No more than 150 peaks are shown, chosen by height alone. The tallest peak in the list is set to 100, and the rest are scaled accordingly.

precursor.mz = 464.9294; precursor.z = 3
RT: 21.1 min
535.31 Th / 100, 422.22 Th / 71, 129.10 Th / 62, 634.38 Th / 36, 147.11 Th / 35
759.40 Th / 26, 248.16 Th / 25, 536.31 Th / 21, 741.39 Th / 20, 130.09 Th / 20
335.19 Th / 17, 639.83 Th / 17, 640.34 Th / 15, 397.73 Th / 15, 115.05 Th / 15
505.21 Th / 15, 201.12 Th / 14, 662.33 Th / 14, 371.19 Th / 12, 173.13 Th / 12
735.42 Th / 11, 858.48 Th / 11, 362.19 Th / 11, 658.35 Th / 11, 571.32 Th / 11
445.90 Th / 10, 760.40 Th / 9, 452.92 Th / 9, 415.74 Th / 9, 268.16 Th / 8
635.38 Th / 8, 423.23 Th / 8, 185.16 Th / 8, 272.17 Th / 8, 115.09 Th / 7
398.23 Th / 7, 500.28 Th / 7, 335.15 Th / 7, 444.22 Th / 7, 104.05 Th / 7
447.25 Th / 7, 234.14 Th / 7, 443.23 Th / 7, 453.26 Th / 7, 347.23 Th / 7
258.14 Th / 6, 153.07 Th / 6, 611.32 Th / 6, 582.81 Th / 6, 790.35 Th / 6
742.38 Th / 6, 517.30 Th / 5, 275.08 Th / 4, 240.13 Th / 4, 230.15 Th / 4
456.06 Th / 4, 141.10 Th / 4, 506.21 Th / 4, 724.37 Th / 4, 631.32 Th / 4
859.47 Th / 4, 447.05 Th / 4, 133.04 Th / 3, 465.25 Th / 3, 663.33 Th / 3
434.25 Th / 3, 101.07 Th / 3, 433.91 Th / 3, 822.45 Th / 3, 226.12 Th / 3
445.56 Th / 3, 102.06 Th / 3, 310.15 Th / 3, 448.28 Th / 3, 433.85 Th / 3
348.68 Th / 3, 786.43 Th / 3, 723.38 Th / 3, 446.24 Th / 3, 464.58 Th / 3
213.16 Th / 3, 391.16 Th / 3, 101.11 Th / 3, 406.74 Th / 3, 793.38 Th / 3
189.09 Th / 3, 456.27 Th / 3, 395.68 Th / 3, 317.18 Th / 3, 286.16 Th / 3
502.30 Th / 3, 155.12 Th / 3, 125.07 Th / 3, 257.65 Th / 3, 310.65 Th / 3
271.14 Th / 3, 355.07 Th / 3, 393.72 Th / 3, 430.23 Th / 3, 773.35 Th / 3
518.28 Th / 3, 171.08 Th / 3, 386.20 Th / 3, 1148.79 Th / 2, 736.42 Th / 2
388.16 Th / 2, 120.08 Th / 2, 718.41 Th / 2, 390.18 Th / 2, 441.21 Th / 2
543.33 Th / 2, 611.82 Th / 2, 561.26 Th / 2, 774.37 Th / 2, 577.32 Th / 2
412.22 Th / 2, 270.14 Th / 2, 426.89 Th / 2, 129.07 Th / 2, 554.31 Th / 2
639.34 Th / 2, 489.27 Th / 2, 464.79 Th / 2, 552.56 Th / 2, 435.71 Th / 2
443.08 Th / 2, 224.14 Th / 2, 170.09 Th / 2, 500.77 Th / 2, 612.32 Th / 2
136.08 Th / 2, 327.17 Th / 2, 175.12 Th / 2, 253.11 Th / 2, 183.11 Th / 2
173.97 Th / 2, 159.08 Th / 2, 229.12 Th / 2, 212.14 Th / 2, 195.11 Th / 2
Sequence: K[GG]KEASTVLSSTK (prob. 0.60) / KK[GG]EASTVLSSTK (prob. 0.35)
Neutral mass: 1391.766 Da
Annotated peaks, taking the likeliest candidate:
mz,ion
101.11,immonium K
102.06,immonium E
129.10,y1-H2O
130.09,y1-NH3
147.11,y1
159.08,int. AS
171.08,int. ST-H2O
173.13,int. TV-CO
183.11,int. TV-H2O
185.16,int. VL-CO
189.09,int. ST
201.12,int. TV
213.16,int. VL
230.15,y2-H2O
240.13,int. KE-H2O
248.16,y2
258.14,int. KE
268.16,y5++
286.16,b4++
317.18,y3-H2O
335.19,y3
371.19,b6-H2O++
422.22,y4
423.23,y4 13C
447.25,y9++
500.28,b3
517.30,y5-H2O
518.28,y5-NH3
535.31,y5
536.31,y5 13C
543.33,a4
571.32,b4
634.38,y6
635.38,y6 13C
658.35,b5
735.42,y7
736.42,y7 13C
741.39,b6-H2O
759.40,b6
760.40,b6 13C
822.45,y8

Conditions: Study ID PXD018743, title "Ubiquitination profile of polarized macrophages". The sample under study is from Mus musculus. Urea lysis, DTT reduction, iodoacetamide alkylation, trypsin digestion, C18 desalting, K-ε-GG antibody enrichment (PTMScan); nanoLC on 30 cm C18 column, Q Exactive Plus data-dependent top 10, positive mode. Sample details: material: macrophages; treatment: lipopolysaccharide; extract: K-ε-GG ubiquitin remnant peptide enrichment. Digestion protease: trypsin. Ions fragmented via HCD.